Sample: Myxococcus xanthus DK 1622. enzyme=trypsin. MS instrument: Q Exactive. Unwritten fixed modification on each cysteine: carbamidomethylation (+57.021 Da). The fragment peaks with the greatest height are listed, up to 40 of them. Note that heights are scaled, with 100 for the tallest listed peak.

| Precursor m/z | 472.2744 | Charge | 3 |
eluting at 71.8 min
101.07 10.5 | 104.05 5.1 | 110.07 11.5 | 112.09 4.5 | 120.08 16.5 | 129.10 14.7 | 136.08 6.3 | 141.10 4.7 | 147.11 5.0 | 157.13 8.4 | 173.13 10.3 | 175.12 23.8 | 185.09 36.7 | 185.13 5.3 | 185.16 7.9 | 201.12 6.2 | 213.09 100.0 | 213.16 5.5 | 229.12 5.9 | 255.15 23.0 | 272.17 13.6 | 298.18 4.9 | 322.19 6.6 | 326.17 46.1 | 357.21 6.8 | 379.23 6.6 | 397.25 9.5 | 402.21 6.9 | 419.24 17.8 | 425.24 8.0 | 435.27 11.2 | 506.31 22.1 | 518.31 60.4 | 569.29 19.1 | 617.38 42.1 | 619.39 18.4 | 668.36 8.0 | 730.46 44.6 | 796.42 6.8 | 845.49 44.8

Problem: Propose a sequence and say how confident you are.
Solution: KLDPDVQLALFR
Match confidence: high

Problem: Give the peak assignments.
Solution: 175.12 y1+; 322.19 y2+; 435.27 y3+; 506.31 y4+; 619.39 y5+; 357.21 b3+; 569.29 b5+; 668.36 b6+; 796.42 b7+; 326.17 b6-NH3++; 101.07 imm(Q); 112.09 imm(R-NH3); 120.08 imm(F)

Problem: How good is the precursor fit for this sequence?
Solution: The calculated m/z comes out at 472.2733, for an error of +2.4 ppm.